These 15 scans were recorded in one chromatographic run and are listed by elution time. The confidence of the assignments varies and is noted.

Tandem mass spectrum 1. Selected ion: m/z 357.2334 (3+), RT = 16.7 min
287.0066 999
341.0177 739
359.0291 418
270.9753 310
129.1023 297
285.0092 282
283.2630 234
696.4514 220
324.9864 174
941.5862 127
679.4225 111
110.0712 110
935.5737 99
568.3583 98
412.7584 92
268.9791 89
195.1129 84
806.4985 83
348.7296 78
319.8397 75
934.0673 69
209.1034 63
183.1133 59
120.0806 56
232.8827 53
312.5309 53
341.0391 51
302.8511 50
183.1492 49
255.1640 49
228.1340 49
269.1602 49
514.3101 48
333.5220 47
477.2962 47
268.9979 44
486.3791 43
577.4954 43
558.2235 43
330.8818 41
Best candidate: KLANLRQKV
Confidence: high, 90%
PTMs: none
Chemical formula: C47H88N16O12
Source protein: Cilia- and flagella-associated protein 206 (CFAP206, Q8IYR0)
Location: 545-553
Residues whose order the peaks leave open: L2-R6, K8-V9
Fragment ions:
mz,ion
941.5862,y(8)+
696.4514,b(6)+
348.7296,b(6)++
412.7584,b(7)++ +Q
679.4225,b(6)-NH3+
806.4985,b(7)-H2O+
935.5737,b(8)-NH3+

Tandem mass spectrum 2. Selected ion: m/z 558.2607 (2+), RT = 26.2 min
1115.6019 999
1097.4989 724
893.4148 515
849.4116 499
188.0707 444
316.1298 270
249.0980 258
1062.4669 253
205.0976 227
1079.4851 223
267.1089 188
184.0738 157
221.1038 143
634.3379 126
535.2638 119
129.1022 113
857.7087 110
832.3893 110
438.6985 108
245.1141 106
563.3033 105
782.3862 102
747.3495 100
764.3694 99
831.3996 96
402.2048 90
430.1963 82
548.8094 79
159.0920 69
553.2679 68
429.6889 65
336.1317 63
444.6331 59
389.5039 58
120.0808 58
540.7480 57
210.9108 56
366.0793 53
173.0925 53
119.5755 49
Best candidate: EHSKATQEW
Confidence: very high, 98%
PTMs: none
Chemical formula: C48H70N14O17
Source protein: Nuclear mitotic apparatus protein 1 (NUMA1, Q14980)
Location: 347-355
Residues whose order the peaks leave open: E1-H2, S3-A5, T6-Q7
Fragment ions:
mz,ion
205.0976,y(1)+ +W
849.4116,y(7)+
267.1089,b(2)+ +EH
553.2679,b(5)+ +SKA
782.3862,b(7)+ +TQ
316.1298,y(2)-H2O+
831.3996,y(7)-H2O+
832.3893,y(7)-NH3+
249.0980,b(2)-H2O+
336.1317,b(3)-H2O+
535.2638,b(5)-H2O+
764.3694,b(7)-H2O+
893.4148,b(8)-H2O+
430.1963,internal ATQE
159.0920,imm W

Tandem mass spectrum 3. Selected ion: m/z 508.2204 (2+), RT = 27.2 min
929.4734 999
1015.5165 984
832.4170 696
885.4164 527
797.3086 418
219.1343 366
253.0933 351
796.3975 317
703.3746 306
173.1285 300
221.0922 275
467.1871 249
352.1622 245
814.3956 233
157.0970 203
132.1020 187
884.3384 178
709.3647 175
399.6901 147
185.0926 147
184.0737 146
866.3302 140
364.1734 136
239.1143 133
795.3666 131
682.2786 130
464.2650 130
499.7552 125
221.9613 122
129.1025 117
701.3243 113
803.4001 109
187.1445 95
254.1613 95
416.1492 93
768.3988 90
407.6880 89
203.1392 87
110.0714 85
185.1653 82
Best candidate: DHVDSQDSI
Confidence: very high, 99%
PTMs: none
Chemical formula: C40H62N12O19
Source protein: Osteopontin (SPP1, P10451)
Location: 95-103
Residues whose order the peaks leave open: D1-H2, S5-Q6
Fragment ions:
mz,ion
132.1020,y(1)+ +I
219.1343,y(2)+ +S
253.0933,b(2)+ +DH
352.1622,b(3)+ +V
467.1871,b(4)+ +D
682.2786,b(6)+ +SQ
797.3086,b(7)+ +D
884.3384,b(8)+ +S
866.3302,b(8)-H2O+
110.0714,imm H

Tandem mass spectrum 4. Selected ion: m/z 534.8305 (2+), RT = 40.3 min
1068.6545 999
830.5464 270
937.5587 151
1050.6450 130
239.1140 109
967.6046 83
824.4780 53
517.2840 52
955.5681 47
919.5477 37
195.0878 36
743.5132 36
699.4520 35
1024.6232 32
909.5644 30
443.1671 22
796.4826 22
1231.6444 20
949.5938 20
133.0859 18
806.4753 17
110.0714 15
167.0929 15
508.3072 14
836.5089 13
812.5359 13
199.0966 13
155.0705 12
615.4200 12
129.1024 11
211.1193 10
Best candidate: THSKRTLLI
Confidence: very high, 99%
PTMs: none
Chemical formula: C47H85N15O13
Source protein: Vimentin (VIM, P08670)
Location: 436-444
Residues whose order the peaks leave open: R5-L7
Fragment ions:
mz,ion
615.4200,y(5)+
743.5132,y(6)+ +K
830.5464,y(7)+ +S
967.6046,y(8)+ +H
239.1140,b(2)+ +TH
824.4780,b(7)+
937.5587,b(8)+ +L
812.5359,y(7)-H2O+
949.5938,y(8)-H2O+
919.5477,b(8)-H2O+
211.1193,a(2)+
796.4826,a(7)+
909.5644,a(8)+
1068.6545,precursor+
110.0714,imm H

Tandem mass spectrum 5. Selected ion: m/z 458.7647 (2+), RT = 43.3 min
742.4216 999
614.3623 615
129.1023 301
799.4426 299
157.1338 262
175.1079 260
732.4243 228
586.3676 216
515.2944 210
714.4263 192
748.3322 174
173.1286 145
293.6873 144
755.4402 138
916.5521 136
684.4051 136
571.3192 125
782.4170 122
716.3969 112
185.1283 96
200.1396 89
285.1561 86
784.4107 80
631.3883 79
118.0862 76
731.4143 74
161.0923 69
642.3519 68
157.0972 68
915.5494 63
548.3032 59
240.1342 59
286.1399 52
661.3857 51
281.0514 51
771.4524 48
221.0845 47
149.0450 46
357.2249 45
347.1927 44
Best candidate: SLRASVQGV
Confidence: very high, 99%
PTMs: none
Chemical formula: C38H69N13O13
Source protein: Mis18-binding protein 1 (MIS18BP1, Q6P0N0)
Location: 179-187
Residues whose order the peaks leave open: S1-R3, A4-S5
Fragment ions:
mz,ion
118.0862,y(1)+ +V
175.1079,y(2)+ +G
357.2249,b(3)+ +SLR
515.2944,b(5)+ +AS
614.3623,b(6)+ +V
742.4216,b(7)+ +Q
799.4426,b(8)+ +G
157.0972,y(2)-H2O+
285.1561,y(3)-H2O+
286.1399,y(3)-NH3+
782.4170,b(8)-NH3+
173.1286,a(2)+
586.3676,a(6)+
714.4263,a(7)+
771.4524,a(8)+

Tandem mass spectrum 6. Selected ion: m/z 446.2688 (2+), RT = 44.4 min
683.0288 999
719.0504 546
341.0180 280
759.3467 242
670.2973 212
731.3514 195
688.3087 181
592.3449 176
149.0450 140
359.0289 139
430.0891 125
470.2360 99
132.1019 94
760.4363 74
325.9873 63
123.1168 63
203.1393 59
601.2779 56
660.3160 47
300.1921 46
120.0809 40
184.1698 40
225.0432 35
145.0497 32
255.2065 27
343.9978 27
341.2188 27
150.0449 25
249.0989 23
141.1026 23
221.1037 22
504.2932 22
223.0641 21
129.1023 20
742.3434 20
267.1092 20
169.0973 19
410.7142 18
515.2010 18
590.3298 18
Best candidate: KPTPPAPAL
Confidence: high, 90%
PTMs: none
Chemical formula: C42H70N10O11
Source protein: Histone-lysine N-methyltransferase SETD1A (SETD1A, O15047)
Location: 1307-1315
Residues whose order the peaks leave open: K1-A6
Fragment ions:
mz,ion
132.1019,y(1)+ +L
203.1393,y(2)+ +A
300.1921,y(3)+ +P
592.3449,b(6)+
760.4363,b(8)+ +PA

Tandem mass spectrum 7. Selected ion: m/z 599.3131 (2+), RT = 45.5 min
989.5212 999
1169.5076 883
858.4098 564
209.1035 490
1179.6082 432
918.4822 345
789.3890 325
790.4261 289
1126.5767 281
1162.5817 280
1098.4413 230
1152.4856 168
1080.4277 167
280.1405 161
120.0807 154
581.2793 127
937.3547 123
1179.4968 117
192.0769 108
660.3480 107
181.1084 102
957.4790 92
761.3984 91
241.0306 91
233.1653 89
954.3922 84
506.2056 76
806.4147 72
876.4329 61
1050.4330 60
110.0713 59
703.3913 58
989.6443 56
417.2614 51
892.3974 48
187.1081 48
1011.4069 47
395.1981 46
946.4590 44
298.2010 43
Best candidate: AHAQSIGMNRL
Confidence: very high, 99%
PTMs: none
Chemical formula: C49H84N18O15S
Source protein: DNA replication licensing factor MCM3 (MCM3, P25205)
Location: 758-768
Residues whose order the peaks leave open: I6-L11
Fragment ions:
mz,ion
703.3913,y(6)+
790.4261,y(7)+ +S
918.4822,y(8)+ +Q
989.5212,y(9)+ +A
1126.5767,y(10)+ +H
209.1035,b(2)+ +AH
280.1405,b(3)+ +A
181.1084,a(2)+
110.0713,imm H

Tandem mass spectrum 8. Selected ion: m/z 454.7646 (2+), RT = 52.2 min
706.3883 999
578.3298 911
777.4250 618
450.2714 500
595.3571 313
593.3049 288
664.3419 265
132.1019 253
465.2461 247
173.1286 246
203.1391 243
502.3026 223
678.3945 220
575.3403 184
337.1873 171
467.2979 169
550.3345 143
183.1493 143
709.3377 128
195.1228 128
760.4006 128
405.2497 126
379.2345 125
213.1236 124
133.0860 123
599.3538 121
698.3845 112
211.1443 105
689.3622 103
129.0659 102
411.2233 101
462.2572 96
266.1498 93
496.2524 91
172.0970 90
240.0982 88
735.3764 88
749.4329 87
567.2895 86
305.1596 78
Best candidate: IPPAAQQAL
Confidence: very high, 98%
PTMs: none
Chemical formula: C41H69N11O12
Source protein: RNA-binding protein 39 (RBM39, Q14498)
Location: 371-379
Residues whose order the peaks leave open: I1-P2, P3-A4
Fragment ions:
mz,ion
132.1019,y(1)+ +L
203.1391,y(2)+ +A
698.3845,y(7)+
211.1443,b(2)+ +IP
379.2345,b(4)+ +PA
450.2714,b(5)+ +A
578.3298,b(6)+ +Q
706.3883,b(7)+ +Q
777.4250,b(8)+ +A
689.3622,b(7)-NH3+
760.4006,b(8)-NH3+
183.1493,a(2)+
550.3345,a(6)+
678.3945,a(7)+
749.4329,a(8)+
266.1498,internal PPA
337.1873,internal PPAA
465.2461,internal PPAAQ
496.2524,internal PAAQQ
567.2895,internal PAAQQA
593.3049,internal PPAAQQ

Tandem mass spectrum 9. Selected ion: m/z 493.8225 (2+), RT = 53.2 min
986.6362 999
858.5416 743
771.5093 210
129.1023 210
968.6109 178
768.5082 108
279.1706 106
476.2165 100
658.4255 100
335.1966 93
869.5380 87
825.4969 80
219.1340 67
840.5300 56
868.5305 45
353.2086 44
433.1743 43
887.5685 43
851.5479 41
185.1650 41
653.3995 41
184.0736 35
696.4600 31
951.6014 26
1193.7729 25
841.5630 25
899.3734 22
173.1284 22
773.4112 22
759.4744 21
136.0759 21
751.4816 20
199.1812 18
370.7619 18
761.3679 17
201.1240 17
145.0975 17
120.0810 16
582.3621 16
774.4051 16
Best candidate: KSIARVLTV
Confidence: very high, 99%
PTMs: none
Chemical formula: C44H83N13O12
Source protein: Large ribosomal subunit protein uL29 (RPL35, P42766)
Location: 52-60
Residues whose order the peaks leave open: A4-L7, T8-V9
Fragment ions:
mz,ion
219.1340,y(2)+ +TV
658.4255,y(6)+
771.5093,y(7)+ +I
858.5416,y(8)+ +S
768.5082,b(7)+
201.1240,y(2)-H2O+
840.5300,y(8)-H2O+
751.4816,b(7)-NH3+
851.5479,b(8)-H2O+
986.6362,precursor+

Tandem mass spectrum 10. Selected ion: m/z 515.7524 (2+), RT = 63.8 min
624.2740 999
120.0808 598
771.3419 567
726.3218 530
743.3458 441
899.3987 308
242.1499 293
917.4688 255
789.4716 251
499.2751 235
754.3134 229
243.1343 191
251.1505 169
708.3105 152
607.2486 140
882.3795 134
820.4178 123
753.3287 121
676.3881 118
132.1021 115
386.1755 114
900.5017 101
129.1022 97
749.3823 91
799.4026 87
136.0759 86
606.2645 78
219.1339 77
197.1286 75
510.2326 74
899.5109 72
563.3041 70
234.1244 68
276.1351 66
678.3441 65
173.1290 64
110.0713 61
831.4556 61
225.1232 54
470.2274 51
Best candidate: LHSGDNFQL
Confidence: very high, 99%
PTMs: none
Chemical formula: C45H67N13O15
Source protein: Oxysterol-binding protein-related protein 8 (OSBPL8, Q9BZF1)
Location: 303-311
Residues whose order the peaks leave open: L1-H2, S3-D5
Fragment ions:
mz,ion
132.1021,y(1)+ +L
251.1505,b(2)+ +LH
510.2326,b(5)+ +SGD
624.2740,b(6)+ +N
771.3419,b(7)+ +F
386.1755,b(7)++
899.3987,b(8)+ +Q
242.1499,y(2)-H2O+
243.1343,y(2)-NH3+
606.2645,b(6)-H2O+
607.2486,b(6)-NH3+
753.3287,b(7)-H2O+
754.3134,b(7)-NH3+
882.3795,b(8)-NH3+
743.3458,a(7)+
276.1351,internal FQ
110.0713,imm H
120.0808,imm F

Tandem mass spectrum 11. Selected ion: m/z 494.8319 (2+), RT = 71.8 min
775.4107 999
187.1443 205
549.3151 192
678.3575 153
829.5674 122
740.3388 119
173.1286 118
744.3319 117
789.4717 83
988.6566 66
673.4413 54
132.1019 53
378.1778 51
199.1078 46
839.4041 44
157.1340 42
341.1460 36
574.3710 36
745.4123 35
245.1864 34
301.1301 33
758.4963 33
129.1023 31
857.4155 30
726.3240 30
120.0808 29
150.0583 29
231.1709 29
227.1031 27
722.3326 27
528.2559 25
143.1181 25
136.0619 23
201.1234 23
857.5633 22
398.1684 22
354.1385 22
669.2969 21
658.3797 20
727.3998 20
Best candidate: ALKKFVAVL
Confidence: moderate, 70%
Fragment ions:
mz,ion
132.1019,y(1)+ +L
231.1709,y(2)+ +V
758.4963,b(7)+
857.5633,b(8)+ +V
157.1340,a(2)+
829.5674,a(8)+
988.6566,precursor+
120.0808,imm F

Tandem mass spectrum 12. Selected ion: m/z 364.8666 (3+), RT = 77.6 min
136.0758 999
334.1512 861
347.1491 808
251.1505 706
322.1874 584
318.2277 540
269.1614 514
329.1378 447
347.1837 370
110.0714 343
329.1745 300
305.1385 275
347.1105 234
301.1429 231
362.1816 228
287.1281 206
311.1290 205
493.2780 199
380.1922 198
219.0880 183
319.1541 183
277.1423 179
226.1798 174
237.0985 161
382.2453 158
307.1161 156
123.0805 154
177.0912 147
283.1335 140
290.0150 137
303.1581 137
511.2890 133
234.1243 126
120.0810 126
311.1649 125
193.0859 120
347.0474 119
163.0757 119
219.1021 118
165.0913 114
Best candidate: LHAPYELHL
Confidence: very high, 99%
PTMs: none
Chemical formula: C52H77N13O13
Source protein: WD repeat and FYVE domain-containing protein 3 (WDFY3, Q8IZQ1)
Location: 1509-1517
Residues whose order the peaks leave open: L1-H2, P4-Y5, H8-L9
Fragment ions:
mz,ion
269.1614,y(2)+ +HL
382.2453,y(3)+ +L
511.2890,y(4)+ +E
251.1505,b(2)+ +LH
322.1874,b(3)+ +A
493.2780,y(4)-H2O+
362.1816,internal ELH-H2O
380.1922,internal ELH
110.0714,imm H
136.0758,imm Y

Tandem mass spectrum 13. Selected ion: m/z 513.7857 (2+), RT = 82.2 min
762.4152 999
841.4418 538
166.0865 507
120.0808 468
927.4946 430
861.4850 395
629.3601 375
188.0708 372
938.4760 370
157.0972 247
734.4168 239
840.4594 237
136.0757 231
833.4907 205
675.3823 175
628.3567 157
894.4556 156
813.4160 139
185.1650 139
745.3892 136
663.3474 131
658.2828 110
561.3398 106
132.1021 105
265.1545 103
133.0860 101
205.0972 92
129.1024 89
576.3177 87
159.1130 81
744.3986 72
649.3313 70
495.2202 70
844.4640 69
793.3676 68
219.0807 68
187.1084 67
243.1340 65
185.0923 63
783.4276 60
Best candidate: VSNKYGLVF
Confidence: very high, 99%
PTMs: none
Chemical formula: C49H75N11O13
Source protein: Nuclear pore complex protein Nup214 (NUP214, P35658)
Location: 44-52
Residues whose order the peaks leave open: N3-G6
Fragment ions:
mz,ion
166.0865,y(1)+ +F
265.1545,y(2)+ +V
840.4594,y(7)+
927.4946,y(8)+ +S
187.1084,b(2)+ +VS
649.3313,b(6)+
762.4152,b(7)+ +L
861.4850,b(8)+ +V
744.3986,b(7)-H2O+
745.3892,b(7)-NH3+
844.4640,b(8)-NH3+
159.1130,a(2)+
734.4168,a(7)+
833.4907,a(8)+
120.0808,imm F
136.0757,imm Y

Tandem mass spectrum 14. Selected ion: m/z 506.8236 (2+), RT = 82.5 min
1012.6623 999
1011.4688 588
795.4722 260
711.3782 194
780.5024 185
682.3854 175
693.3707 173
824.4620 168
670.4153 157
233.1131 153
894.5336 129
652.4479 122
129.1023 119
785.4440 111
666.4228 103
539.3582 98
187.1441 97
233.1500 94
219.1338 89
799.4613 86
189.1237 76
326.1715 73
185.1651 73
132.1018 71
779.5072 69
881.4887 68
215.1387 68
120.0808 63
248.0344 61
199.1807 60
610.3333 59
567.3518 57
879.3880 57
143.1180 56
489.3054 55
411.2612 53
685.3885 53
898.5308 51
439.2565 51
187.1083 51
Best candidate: KPSILIQTL
Confidence: high, 85%
Competing matches: LLLQALQTL (very low, 5%)
PTMs: none
Chemical formula: C47H85N11O13
Source protein: ATP-sensitive inward rectifier potassium channel 8 (KCNJ8, Q15842)
Location: 361-369
Residues whose order the peaks leave open: K1-L5
Fragment ions for the first candidate:
mz,ion
132.1018,y(1)+ +L
233.1500,y(2)+ +T
539.3582,b(5)+
652.4479,b(6)+ +I
780.5024,b(7)+ +Q
215.1387,y(2)-H2O+

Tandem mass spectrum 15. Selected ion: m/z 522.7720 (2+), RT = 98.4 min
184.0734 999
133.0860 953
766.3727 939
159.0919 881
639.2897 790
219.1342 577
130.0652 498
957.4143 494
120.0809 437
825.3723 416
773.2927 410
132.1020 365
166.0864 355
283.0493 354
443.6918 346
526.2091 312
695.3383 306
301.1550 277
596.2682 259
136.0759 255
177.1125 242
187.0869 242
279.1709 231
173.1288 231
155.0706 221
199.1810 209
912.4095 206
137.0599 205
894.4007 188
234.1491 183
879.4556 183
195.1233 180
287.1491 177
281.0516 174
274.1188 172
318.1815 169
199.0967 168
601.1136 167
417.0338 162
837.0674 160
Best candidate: THEDIVALF
Confidence: very high, 98%
PTMs: none
Chemical formula: C48H73N11O15
Source protein: Mortality factor 4-like protein 1 (MORF4L1, Q9UBU8)
Location: 66-74
Residues whose order the peaks leave open: T1-I5
Fragment ions:
mz,ion
166.0864,y(1)+ +F
279.1709,y(2)+ +L
596.2682,b(5)+
695.3383,b(6)+ +V
766.3727,b(7)+ +A
879.4556,b(8)+ +L
120.0809,imm F
Further peaks fit a co-eluting peptide: AHEGMIWSL (2+, m/z 522.25): y(1)+ 132.1020, y(2)+ 219.1342, b(5)+ 526.2091, b(6)+ 639.2897, b(7)+ 825.3723, b(8)+ 912.4095

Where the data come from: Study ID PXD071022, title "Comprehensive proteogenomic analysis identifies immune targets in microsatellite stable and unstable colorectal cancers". Source species: Homo sapiens. Recorded for this sample: material: primary tumor tissue (colon); clinical group: colorectal adenocarcinoma; extract: HLA class I peptides (W6/32 immunoprecipitation). Take into account that no protease digestion was applied to these peptides. Measured on Orbitrap Ascend.